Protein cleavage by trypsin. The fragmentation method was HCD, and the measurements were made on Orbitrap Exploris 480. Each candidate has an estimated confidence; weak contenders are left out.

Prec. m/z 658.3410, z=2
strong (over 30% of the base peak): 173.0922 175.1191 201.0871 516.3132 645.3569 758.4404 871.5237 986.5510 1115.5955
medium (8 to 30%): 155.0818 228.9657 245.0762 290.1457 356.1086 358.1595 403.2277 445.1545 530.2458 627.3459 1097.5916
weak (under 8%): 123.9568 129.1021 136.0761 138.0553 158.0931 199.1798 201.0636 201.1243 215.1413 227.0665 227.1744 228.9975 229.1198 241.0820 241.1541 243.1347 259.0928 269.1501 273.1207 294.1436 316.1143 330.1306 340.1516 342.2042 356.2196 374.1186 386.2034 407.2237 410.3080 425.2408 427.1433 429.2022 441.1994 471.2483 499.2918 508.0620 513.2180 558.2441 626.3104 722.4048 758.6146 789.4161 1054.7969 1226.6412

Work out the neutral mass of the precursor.
1314.667 Da, which is the difference m/z − 1.00728 multiplied by 2.

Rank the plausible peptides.
AEEDLLELLDR (prob. 99%)

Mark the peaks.
y(1)-NH3	158.0931
a(2)	173.0922
y(1)	175.1191
internal LL-CO	199.1798
b(2)	201.0871
internal DL-CO	201.1243
internal ED-H2O	227.0665
internal LL	227.1744
internal DL	229.1198
internal EE-H2O	241.0820
internal LE	243.1347
internal ED	245.0762
internal EE	259.0928
y(2)-NH3	273.1207
y(2)	290.1457
b(3)	330.1306
internal EDL-H2O	340.1516
internal DLL	342.2042
internal EED-H2O	356.1086
internal LLE	356.2196
internal EDL	358.1595
internal EED	374.1186
y(3)-NH3	386.2034
y(3)	403.2277
b(4)-H2O	427.1433
b(4)	445.1545
internal EDLL	471.2483
y(4)-NH3	499.2918
y(4)	516.3132
a(5)	530.2458
b(5)	558.2441
y(5)-H2O	627.3459
y(5)	645.3569
y(6)	758.4404
y(7)	871.5237
y(8)	986.5510
y(9)-H2O	1097.5916
y(9)	1115.5955

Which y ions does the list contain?
y1, y2, y3, y4, y5, y6, y7, y8 and y9.

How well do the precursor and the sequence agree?
The m/z should be 658.3406 in theory, so the error is +0.6 ppm.

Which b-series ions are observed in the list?
b2, b3, b4 and b5.

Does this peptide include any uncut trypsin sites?
None.